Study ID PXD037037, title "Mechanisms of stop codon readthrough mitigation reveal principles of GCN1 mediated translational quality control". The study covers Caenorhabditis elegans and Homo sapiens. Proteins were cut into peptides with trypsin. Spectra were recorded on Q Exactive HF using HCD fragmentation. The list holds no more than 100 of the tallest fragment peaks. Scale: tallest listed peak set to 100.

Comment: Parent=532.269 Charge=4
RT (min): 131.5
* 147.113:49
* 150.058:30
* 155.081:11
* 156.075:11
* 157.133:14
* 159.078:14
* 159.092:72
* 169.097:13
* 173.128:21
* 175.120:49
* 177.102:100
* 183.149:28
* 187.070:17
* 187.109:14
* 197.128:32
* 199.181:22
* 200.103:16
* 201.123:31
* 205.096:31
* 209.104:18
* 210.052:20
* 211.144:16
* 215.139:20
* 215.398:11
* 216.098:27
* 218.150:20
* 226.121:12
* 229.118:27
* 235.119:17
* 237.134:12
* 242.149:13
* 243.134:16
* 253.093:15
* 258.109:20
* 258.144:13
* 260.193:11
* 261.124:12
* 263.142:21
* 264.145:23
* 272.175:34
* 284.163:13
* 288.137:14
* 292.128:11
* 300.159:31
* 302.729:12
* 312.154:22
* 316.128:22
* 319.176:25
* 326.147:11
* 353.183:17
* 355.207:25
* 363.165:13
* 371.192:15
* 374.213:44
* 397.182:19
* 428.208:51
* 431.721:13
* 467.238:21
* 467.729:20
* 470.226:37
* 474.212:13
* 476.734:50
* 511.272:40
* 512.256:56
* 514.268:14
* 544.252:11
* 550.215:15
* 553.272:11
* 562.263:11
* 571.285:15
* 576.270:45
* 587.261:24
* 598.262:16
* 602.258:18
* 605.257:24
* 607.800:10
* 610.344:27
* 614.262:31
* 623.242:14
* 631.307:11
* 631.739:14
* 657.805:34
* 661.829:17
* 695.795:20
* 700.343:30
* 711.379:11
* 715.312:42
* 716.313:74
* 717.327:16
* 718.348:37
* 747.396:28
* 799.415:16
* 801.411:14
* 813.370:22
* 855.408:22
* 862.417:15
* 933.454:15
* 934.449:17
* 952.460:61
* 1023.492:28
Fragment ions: 147.113 y1 | 159.092 imm(W) | 200.103 b3 | 201.123 y2-NH3 | 218.150 y2 | 292.128 GFS internal | 353.183 QIE-H2O internal | 355.207 y3 | 363.165 FSQ internal | 371.192 QIE internal | 428.208 y7²⁺ | 467.729 y8-H2O²⁺ | 476.734 y8²⁺ | 512.256 y9²⁺ | 544.252 b6-H2O | 553.272 y5-H2O | 562.263 b6 | 571.285 y5 | 598.262 PHFTD internal | 661.829 y11²⁺ | 700.343 y6-H2O | 718.348 y6 | 855.408 y7 | 934.449 y8-H2O | 952.460 y8 | 1023.492 y9
Leading candidate: AAGFSQIEWIAPHFTDHAK
Reliability: 99%
Modified residues: none; Formula: C99H140N26O27; Calculated monoisotopic mass: 2125.0381 Da; Matched intensity: 30%; Bonds covered: 11 of 18; Measured neutral mass: 2125.047 Da; Stretches of unproven order: A1-G3, F4-Q6, I7-E8, W9-I10, T15-D16